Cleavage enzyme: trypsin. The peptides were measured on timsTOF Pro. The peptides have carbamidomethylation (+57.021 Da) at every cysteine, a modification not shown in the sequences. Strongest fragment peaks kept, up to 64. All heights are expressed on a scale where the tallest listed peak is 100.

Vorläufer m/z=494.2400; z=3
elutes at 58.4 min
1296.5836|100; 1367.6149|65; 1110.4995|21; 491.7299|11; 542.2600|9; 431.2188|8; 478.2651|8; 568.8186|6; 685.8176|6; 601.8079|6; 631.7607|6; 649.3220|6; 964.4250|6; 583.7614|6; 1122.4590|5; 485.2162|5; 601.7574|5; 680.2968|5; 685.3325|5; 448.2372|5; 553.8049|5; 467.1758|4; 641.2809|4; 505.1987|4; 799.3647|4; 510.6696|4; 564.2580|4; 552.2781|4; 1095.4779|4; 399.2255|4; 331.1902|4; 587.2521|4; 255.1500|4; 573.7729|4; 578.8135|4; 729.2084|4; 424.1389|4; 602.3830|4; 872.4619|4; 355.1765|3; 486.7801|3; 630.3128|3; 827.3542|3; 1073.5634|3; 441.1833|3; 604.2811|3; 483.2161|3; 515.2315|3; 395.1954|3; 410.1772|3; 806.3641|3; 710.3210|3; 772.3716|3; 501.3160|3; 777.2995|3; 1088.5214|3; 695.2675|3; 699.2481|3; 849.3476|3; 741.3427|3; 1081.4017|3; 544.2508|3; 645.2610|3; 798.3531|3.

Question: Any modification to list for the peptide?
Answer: No, none.

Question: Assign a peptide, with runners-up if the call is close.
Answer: LAWERDFDCIR
ID confidence: 90%

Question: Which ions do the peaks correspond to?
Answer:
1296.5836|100 y9+; 1367.6149|65 y10+; 1110.4995|21 y8+; 491.7299|11 ?; 542.2600|9 ?; 431.2188|8 ?; 478.2651|8 ?; 568.8186|6 ?; 685.8176|6 ?; 601.8079|6 ?; 631.7607|6 ?; 649.3220|6 ?; 964.4250|6 y7-NH3+; 583.7614|6 ?; 1122.4590|5 ?; 485.2162|5 ?; 601.7574|5 ?; 680.2968|5 ?; 685.3325|5 ?; 448.2372|5 y3+; 553.8049|5 ?; 467.1758|4 ?; 641.2809|4 ?; 505.1987|4 ?; 799.3647|4 ?; 510.6696|4 ?; 564.2580|4 ?; 552.2781|4 ?; 1095.4779|4 ?; 399.2255|4 ?; 331.1902|4 ?; 587.2521|4 ?; 255.1500|4 ?; 573.7729|4 ?; 578.8135|4 ?; 729.2084|4 ?; 424.1389|4 ?; 602.3830|4 ?; 872.4619|4 ?; 355.1765|3 ?; 486.7801|3 ?; 630.3128|3 ?; 827.3542|3 ?; 1073.5634|3 ?; 441.1833|3 ?; 604.2811|3 ?; 483.2161|3 ?; 515.2315|3 ?; 395.1954|3 ?; 410.1772|3 ?; 806.3641|3 ?; 710.3210|3 y5+; 772.3716|3 ?; 501.3160|3 ?; 777.2995|3 ?; 1088.5214|3 ?; 695.2675|3 ?; 699.2481|3 ?; 849.3476|3 ?; 741.3427|3 ?; 1081.4017|3 ?; 544.2508|3 ?; 645.2610|3 ?; 798.3531|3 ?.

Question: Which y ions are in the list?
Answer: y3, y5, y8, y9 and y10.

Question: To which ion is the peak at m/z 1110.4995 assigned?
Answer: The ion y8+ accounts for m/z 1110.4995: the last 8 residues (ERDFDCIR), charge 1+.